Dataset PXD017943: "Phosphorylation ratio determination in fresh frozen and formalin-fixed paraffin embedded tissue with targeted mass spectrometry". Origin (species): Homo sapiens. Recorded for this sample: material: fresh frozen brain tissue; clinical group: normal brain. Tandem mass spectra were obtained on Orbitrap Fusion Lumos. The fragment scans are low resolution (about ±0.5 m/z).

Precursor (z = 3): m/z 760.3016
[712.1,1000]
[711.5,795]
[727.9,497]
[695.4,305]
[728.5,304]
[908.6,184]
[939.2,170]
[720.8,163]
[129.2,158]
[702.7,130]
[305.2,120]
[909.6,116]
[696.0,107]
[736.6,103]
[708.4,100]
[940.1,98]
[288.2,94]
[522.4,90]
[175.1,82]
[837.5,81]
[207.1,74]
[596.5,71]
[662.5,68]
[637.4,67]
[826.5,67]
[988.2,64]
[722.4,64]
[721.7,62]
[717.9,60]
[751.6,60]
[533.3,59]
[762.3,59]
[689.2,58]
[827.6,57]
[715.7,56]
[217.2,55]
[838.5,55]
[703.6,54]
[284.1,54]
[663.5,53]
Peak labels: y1 +R 175.1, y2 +I 288.2, y4 +AY 522.4, y6 +AD 708.4, y7 +E 837.5, y8 +A 908.6, b2 +HS[+79.9663] 305.2, y13-H3PO4^2 717.9, b2-H3PO4 207.1, y12^2 or b18^3 702.7, y17-H3PO4^2 or y16^2 939.2, parent-H3PO4^3 727.9, y7 13C 838.5, y8 13C 909.6
First choice: HS[+79.9663]PTEDEES[+79.9663]AKAEADAYIR - 75% or HS[+79.9663]PT[+79.9663]EDEESAKAEADAYIR - 25%
Source protein: Microtubule-associated protein 1B (MAP1B, P46821); Taxon: Homo sapiens; Neutral mass: 2277.883 Da